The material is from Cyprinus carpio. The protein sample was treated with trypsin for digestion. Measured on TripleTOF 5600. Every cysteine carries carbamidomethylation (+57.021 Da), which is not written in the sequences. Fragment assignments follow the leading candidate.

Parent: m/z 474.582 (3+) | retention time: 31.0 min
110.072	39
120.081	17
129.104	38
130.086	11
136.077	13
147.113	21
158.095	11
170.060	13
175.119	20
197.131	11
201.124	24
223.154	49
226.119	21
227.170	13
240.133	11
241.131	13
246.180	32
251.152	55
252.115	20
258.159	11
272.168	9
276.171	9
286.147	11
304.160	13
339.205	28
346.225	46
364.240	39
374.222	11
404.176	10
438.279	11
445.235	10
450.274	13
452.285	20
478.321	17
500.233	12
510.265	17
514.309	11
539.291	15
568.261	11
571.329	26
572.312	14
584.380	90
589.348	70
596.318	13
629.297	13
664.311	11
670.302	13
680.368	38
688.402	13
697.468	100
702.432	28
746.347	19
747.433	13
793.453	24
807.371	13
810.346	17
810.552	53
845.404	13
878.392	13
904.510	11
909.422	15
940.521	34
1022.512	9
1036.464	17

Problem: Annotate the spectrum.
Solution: y1 at 175.119 | y3 at 450.274 | y5 at 680.368 | y6 at 793.453 | y7 at 940.521 | y8^2 at 539.291 | y9^2 at 596.318 | b5 at 629.297 | y1-NH3 at 158.095 | imm H at 110.072 | imm F at 120.081

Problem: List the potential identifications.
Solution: MVNHFITEFKR
Reliability: very strong